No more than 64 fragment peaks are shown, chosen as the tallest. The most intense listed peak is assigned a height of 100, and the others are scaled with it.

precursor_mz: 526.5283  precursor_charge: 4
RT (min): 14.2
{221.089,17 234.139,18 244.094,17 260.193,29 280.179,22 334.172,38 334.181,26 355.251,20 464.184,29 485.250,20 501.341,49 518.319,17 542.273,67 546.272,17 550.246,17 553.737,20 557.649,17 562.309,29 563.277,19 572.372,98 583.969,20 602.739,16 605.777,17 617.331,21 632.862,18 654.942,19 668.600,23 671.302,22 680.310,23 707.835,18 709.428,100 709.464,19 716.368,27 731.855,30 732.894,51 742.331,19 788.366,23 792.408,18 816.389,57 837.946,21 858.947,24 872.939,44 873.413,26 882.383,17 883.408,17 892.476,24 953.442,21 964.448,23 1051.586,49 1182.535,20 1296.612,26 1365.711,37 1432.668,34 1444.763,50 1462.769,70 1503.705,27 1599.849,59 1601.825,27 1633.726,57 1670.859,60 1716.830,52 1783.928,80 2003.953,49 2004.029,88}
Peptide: VGYIAHPNEAD[Carbamidomethyl]GLHAQLLK
Posterior probability: 0.65
Lower-ranked matches: VGYIAHPNEADGLH[Carbamidomethyl]AQLLK (0.05); something unlisted (0.30)
These differ only in where the modification sits.
Precursor neutral mass: 2102.084 Da
Fragment assignments for the leading candidate:
{221.089,17 [none] 234.139,18 [none] 244.094,17 [none] 260.193,29 [y2+] 280.179,22 [none] 334.172,38 [none] 334.181,26 [none] 355.251,20 [none] 464.184,29 [none] 485.250,20 [YIAH internal] 501.341,49 [y4+] 518.319,17 [none] 542.273,67 [none] 546.272,17 [none] 550.246,17 [none] 553.737,20 [none] 557.649,17 [none] 562.309,29 [none] 563.277,19 [none] 572.372,98 [y5+] 583.969,20 [none] 602.739,16 [none] 605.777,17 [none] 617.331,21 [y11-H2O++] 632.862,18 [none] 654.942,19 [none] 668.600,23 [none] 671.302,22 [none] 680.310,23 [none] 707.835,18 [none] 709.428,100 [y6+] 709.464,19 [none] 716.368,27 [none] 731.855,30 [none] 732.894,51 [none] 742.331,19 [none] 788.366,23 [none] 792.408,18 [none] 816.389,57 [none] 837.946,21 [none] 858.947,24 [none] 872.939,44 [none] 873.413,26 [none] 882.383,17 [none] 883.408,17 [none] 892.476,24 [y16++] 953.442,21 [none] 964.448,23 [b9-NH3+] 1051.586,49 [y9+] 1182.535,20 [none] 1296.612,26 [none] 1365.711,37 [y12+] 1432.668,34 [none] 1444.763,50 [y13-H2O+] 1462.769,70 [y13+] 1503.705,27 [none] 1599.849,59 [y14+] 1601.825,27 [none] 1633.726,57 [none] 1670.859,60 [y15+] 1716.830,52 [none] 1783.928,80 [y16+] 2003.953,49 [none] 2004.029,88 [y18+]}

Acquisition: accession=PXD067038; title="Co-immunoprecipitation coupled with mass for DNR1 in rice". The biological material was derived from Oryza sativa. Sample conditions: strain: Zhonghua 11; genotype: pAct::DNR1-Flag transgenic; treatment: anti-Flag co-immunoprecipitation of DNR1-Flag; extract: anti-Flag immunoprecipitate, gel band. Peptides were generated by digestion with trypsin. Fragment spectra were generated by CID and measured on autoflex.